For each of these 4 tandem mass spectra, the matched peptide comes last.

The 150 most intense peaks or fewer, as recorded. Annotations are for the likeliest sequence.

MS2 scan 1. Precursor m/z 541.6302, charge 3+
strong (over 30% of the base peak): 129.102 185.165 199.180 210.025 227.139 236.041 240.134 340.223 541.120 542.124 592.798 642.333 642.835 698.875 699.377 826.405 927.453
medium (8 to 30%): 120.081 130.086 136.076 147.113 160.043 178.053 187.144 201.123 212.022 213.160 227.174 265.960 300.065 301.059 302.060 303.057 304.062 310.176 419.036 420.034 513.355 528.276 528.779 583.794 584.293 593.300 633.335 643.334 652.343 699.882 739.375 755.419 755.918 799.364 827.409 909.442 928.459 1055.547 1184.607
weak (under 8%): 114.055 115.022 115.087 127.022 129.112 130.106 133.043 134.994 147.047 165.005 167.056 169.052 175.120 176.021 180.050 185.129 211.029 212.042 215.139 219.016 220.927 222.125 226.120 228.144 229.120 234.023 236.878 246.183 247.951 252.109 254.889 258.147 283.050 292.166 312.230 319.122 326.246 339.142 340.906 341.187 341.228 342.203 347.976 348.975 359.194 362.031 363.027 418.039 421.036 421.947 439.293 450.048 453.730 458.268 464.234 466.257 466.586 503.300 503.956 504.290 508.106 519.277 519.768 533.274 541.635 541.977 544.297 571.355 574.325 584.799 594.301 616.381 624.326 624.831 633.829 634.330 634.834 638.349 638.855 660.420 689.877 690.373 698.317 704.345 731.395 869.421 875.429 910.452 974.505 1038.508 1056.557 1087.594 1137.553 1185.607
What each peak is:
y1: 147.113
y2: 310.176
y5: 652.343
y6: 739.375
y7: 826.405
y8: 927.453
y8^2: 464.234
y9: 1055.547
y9^2: 528.276
y10^2: 592.798
y11^2: 642.333
y12^2: 698.875
y12^3: 466.257
y13^2: 755.419
b1: 114.055
b2: 227.139
b3: 340.223
b4: 439.293
y1-18: 129.102
y1-17: 130.086
y2-18: 292.166
y8-18: 909.442
y9-18^2: 519.277
y9-17^2: 519.768
y10-18^2: 583.794
y12-18^2: 689.877
a3: 312.230
precursor^3: 541.635
internal-LV-28: 185.165
internal-LL-28: 199.180
internal-VE-28: 201.123
internal-LV: 213.160
internal-LL: 227.174
internal-VE: 229.120
internal-EK-18: 240.134
internal-EK: 258.147
internal-LLV: 326.246
internal-EKT-18: 341.187
internal-LVE: 342.203
internal-EKT: 359.194
internal-VEKT: 458.268
R immonium: 129.112
Y immonium: 136.076
y1-18 13C: 130.106
b2 13C: 228.144
b3 13C: 341.228
y12^3 13C: 466.586
y9^2 13C: 528.779
precursor^3 13C: 541.977
y10-18^2 13C: 584.293
y10-18^2 13C2: 584.799
y10^2 13C: 593.300
y11^2 13C: 642.835
y11^2 13C2: 643.334
y12-18^2 13C: 690.373
y12^2 13C: 699.377
y12^2 13C2: 699.882
y13^2 13C: 755.918
y7 13C: 827.409
y8-18 13C: 910.452
y8 13C: 928.459
y9 13C: 1056.557
Likeliest peptide: (ac)-ALLVEKTSSGREYK (very high)
Mass error: +0.8 ppm
Neutral mass: 1621.869 Da

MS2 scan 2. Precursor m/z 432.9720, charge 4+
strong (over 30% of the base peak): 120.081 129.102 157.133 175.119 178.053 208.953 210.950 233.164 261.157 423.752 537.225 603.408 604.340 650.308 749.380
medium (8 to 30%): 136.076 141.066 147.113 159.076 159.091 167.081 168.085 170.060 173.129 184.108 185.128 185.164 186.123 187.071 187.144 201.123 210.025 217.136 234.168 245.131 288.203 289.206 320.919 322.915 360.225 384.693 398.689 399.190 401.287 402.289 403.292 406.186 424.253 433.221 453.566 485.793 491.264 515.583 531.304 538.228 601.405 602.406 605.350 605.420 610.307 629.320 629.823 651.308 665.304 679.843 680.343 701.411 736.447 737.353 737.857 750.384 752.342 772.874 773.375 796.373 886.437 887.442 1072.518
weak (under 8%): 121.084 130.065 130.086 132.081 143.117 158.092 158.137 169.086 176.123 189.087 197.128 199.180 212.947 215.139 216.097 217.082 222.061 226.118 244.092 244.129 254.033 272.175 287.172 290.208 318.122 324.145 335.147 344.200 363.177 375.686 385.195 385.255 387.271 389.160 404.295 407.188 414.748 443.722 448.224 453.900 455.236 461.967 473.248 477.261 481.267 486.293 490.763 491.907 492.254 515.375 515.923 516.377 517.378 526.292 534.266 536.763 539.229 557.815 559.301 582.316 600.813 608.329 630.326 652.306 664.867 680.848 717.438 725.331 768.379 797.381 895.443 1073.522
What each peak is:
y1: 175.119
y2: 335.147
y3: 406.186
y4: 537.225
y5: 650.308
y6: 749.380
y7: 886.437
y7^2: 443.722
y8: 1072.518
y8^2: 536.763
y9^2: 600.813
y10^2: 629.320
y11^2: 679.843
y11^3: 453.566
y12^2: 737.353
y12^3: 491.907
y13^2: 772.874
y13^3: 515.583
b2: 185.128
y1-17: 158.092
y2-17: 318.122
y3-17: 389.160
a2: 157.133
internal-TGK: 287.172
internal-VIM: 344.200
internal-TGKW: 473.248
W immonium: 159.091
a2 13C: 158.137
y1 13C: 176.123
y3 13C: 407.188
y11^3 13C: 453.900
y13^3 13C: 515.923
y4 13C: 538.228
y4 13C2: 539.229
y10^2 13C: 629.823
y10^2 13C2: 630.326
y5 13C: 651.308
y5 13C2: 652.306
y11^2 13C: 680.343
y11^2 13C2: 680.848
y12^2 13C: 737.857
y6 13C: 750.384
y13^2 13C: 773.375
y7 13C: 887.442
y8 13C: 1073.522
Likeliest peptide: ALADTGKWHVIMAC(cam)R (very high)
Mass error: -0.6 ppm
Neutral mass: 1727.859 Da

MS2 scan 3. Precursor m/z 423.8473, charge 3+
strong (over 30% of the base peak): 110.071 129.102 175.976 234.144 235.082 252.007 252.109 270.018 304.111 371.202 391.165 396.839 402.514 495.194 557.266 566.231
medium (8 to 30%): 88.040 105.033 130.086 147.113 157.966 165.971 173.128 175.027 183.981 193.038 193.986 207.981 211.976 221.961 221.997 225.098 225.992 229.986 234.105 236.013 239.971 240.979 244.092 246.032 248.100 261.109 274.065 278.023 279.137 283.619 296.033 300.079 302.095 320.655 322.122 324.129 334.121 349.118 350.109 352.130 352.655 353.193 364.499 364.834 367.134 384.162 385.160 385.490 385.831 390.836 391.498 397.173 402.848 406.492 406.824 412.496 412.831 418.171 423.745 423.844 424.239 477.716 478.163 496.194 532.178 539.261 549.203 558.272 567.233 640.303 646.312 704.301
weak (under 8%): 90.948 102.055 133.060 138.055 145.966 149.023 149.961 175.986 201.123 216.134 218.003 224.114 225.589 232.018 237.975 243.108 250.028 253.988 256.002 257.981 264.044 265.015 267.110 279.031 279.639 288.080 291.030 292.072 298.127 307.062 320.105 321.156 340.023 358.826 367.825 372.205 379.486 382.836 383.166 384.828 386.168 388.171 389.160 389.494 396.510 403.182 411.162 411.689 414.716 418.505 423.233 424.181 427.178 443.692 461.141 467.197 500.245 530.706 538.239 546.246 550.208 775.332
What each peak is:
y1: 147.113
y2: 234.144
y3: 371.202
y4: 500.245
y5: 557.266
y5^2: 279.137
y6: 704.301
y6^2: 352.655
y7: 775.332
y7^2: 388.171
y10^3: 385.831
b2: 252.109
b3: 367.134
b4: 495.194
b4^2: 248.100
b5: 566.231
b5^2: 283.619
y1-18: 129.102
y1-17: 130.086
y2-18: 216.134
y3-18: 353.193
y5-18: 539.261
y6-64: 640.303
y6-64^2: 320.655
y8-17^2: 443.692
b2-17: 235.082
b3-17: 350.109
b4-17: 478.163
b5-17: 549.203
a2: 224.114
a4: 467.197
a5: 538.239
precursor-64^3: 402.514
precursor-17^3: 418.171
precursor^3: 423.844
internal-GEH: 324.129
internal-GEHS: 411.162
D immonium: 88.040
E immonium: 102.055
H immonium: 110.071
y5^2 13C: 279.639
y6-64^2 13C: 321.156
y3 13C: 372.205
y10^3 13C: 386.168
precursor-64^3 13C: 402.848
precursor-64^3 13C2: 403.182
precursor-17^3 13C: 418.505
precursor^3 13C: 424.181
b4 13C: 496.194
b5-17 13C: 550.208
y5 13C: 558.272
b5 13C: 567.233
Likeliest peptide: NHDQAM(ox)GEHSK (very high)
Mass error: -0.3 ppm
Neutral mass: 1268.520 Da

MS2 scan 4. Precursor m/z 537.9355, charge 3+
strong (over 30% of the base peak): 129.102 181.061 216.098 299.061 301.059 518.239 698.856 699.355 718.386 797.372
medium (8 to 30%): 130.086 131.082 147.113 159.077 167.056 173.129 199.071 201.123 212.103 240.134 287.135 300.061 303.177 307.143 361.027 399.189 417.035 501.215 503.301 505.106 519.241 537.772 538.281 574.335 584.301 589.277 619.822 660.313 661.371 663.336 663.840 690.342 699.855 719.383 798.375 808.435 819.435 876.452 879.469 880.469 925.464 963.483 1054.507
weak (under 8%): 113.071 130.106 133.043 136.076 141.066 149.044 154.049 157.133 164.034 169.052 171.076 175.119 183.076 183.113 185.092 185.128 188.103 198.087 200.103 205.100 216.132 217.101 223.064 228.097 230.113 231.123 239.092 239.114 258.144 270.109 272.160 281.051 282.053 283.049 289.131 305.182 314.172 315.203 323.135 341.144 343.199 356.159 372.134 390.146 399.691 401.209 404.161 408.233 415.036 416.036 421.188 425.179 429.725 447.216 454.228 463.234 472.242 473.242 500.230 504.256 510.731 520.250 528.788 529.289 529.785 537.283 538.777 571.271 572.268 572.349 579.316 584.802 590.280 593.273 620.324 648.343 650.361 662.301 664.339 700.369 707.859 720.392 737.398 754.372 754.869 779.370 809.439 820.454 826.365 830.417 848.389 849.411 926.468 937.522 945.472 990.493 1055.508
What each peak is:
y1: 147.113
y2: 307.143
y3: 421.188
y4: 518.239
y5: 589.277
y6: 660.313
y7: 797.372
y7^2: 399.189
y8: 925.464
y8^2: 463.234
y9: 1054.507
y10^2: 584.301
y11^2: 619.822
y12^2: 663.336
y13^2: 698.856
b2: 216.098
b3: 287.135
y1-18: 129.102
y1-17: 130.086
y2-18: 289.131
y3-17: 404.161
y4-18: 500.230
y4-17: 501.215
y13-17^2: 690.342
y14-17^2: 754.372
b2-18: 198.087
b2-17: 199.071
b3-17: 270.109
b4-18: 356.159
a2: 188.103
internal-ASA-18: 212.103
internal-ASA: 230.113
internal-AAP: 240.134
internal-SAL: 272.160
internal-ALE: 314.172
internal-ASAL: 343.199
internal-PNC(cam): 372.134
internal-SALE: 401.209
internal-KHAA: 408.233
C(cam) immonium: 133.043
y1-18 13C: 130.106
b2 13C: 217.101
y7^2 13C: 399.691
y4 13C: 519.241
y4 13C2: 520.250
y10^2 13C: 584.802
y5 13C: 590.280
y11^2 13C: 620.324
y12^2 13C: 663.840
y12^2 13C2: 664.339
y13^2 13C: 699.355
y13^2 13C2: 699.855
y13^2 13C3: 700.369
y14-17^2 13C: 754.869
y7 13C: 798.375
y8 13C: 926.468
y9 13C: 1055.508
Likeliest peptide: SQASALEKHAAPNC(cam)K (very high)
Mass error: +0.7 ppm
Neutral mass: 1610.785 Da

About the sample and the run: In terms of species, the sample is from Arabidopsis thaliana. Arabidopsis plants expressing tagged URT1 or a mutant form (m1URT1) were used for immunoprecipitation with formaldehyde crosslinking, followed by LC-MS/MS to find URT1 interacting proteins. Tagged-URT1 pull-downs were compared with control pull-downs from Col-0 or GFP-only plants. Anti-myc or anti-GFP magnetic bead IP from flower extracts, formaldehyde crosslinking in some; trypsin digestion; nanoLC-MS/MS on Q Exactive+ or TripleTOF 5600; spectral count quantification.